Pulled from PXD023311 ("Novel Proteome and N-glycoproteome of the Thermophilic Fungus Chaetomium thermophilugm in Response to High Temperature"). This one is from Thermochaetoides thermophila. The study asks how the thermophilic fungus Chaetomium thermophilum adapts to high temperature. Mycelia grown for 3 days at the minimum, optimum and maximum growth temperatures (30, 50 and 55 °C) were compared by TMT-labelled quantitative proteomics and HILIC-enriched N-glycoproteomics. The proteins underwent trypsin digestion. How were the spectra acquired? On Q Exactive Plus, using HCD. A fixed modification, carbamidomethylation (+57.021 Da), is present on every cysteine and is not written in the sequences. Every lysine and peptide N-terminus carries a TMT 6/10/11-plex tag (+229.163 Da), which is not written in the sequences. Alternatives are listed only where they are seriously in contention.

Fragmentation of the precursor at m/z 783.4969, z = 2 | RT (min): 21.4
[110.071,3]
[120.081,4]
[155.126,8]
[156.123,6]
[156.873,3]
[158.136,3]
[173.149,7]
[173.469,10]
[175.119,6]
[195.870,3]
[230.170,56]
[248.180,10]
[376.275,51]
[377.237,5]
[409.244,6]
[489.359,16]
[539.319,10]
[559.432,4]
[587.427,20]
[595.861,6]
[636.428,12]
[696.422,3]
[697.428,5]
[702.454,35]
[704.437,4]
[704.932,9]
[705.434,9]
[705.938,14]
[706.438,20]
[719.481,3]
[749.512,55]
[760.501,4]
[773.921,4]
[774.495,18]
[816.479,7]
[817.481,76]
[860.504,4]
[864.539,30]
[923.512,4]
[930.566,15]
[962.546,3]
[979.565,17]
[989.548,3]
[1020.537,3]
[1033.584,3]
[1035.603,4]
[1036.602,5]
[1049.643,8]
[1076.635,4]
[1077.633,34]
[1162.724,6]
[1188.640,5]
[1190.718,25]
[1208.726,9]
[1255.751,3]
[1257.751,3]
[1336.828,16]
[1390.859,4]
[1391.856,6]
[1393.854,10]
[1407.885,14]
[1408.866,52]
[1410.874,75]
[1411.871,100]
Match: KDDLFIK
Probability: 99%
PTMs: only the fixed ones
Molecular formula: C65[13C]12H127N12[15N]3O18
Theoretical neutral mass: 1564.9797 Da
Mass error: -0.3 ppm
Matched intensity: 51%
Backbone bonds with an ion: 6 of 6
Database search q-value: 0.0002
Residues whose order the peaks leave open: none
Ion assignments: imm. F (120.081) | whole tag (230.170) | y(1) (376.275) | y(2) (489.359) | b(5) 2+ (539.319) | a(1) (559.432) | b(1) (587.427) | b(6) 2+ (595.861) | y(3) (636.428) | b(2) (702.454) | y(4) (749.512) | p-H2O 2+ (774.495) | b(3) (817.481) | y(5) (864.539) | b(4) (930.566) | y(6)-NH3 (962.546) | y(6) (979.565) | a(5) (1049.643) | b(5) (1077.633) | a(6) (1162.724) | b(6) (1190.718)